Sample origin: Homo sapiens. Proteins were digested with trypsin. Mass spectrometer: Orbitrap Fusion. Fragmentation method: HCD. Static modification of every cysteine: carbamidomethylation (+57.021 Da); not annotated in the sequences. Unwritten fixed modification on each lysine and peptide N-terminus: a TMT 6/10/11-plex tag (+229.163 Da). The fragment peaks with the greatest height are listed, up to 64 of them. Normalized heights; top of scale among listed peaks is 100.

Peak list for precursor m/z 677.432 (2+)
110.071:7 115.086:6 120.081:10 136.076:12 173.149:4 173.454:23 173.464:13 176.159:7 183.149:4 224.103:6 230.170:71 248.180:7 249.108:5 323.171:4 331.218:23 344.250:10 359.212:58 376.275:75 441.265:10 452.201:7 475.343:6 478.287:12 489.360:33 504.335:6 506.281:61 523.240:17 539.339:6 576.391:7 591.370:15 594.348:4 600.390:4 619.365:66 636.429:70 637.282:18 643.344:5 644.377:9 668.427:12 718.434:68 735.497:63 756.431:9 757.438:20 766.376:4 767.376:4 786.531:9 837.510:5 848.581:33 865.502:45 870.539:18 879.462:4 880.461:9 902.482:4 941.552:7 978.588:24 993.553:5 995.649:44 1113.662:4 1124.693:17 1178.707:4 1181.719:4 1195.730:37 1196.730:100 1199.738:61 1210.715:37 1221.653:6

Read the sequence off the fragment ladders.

For the precursor at m/z 677.432 in charge state 2+, the neutral mass is 1352.849 Da.

y series, read from the C-terminus, starting from water plus a proton (19.018):
y1 376.275: +357.257 = K(+229.16)
y2 489.360: +113.085 = L/I
y3 636.429: +147.069 = F
y4 735.497: +99.068 = V
y5 848.581: +113.084 = L/I
y6 995.649: +147.068 = F
Delta mass, final y ion to intact peptide (MH+): 358.21 = E with the terminal +229.16

From a start of one proton (1.007), the b ions read from the N-terminal end:
b1 359.212: +358.205 = E with the terminal +229.16
b2 506.281: +147.069 = F
b3 619.365: +113.084 = L/I
b4 718.434: +99.069 = V
b5 865.502: +147.068 = F
b6 978.588: +113.086 = L/I
Spacing between the final b ion and MH+ minus water: 357.26 = K(+229.16)

The sequence assigned to this spectrum is EFIVFLK, and its computed mass is 1352.847 Da. Note that the steps do not separate L from I.

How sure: very strong, 99%
Assignments: imm(F) at 120.081; tag ion at 230.170; a1 at 331.218; b1 at 359.212; y1 at 376.275; a2 at 478.287; y2 at 489.360; b2 at 506.281; a3 at 591.370; b3 at 619.365; y3 at 636.429; p-H2O^2 at 668.427; b4 at 718.434; y4 at 735.497; a5 at 837.510; y5 at 848.581; b5 at 865.502; b6 at 978.588; y6 at 995.649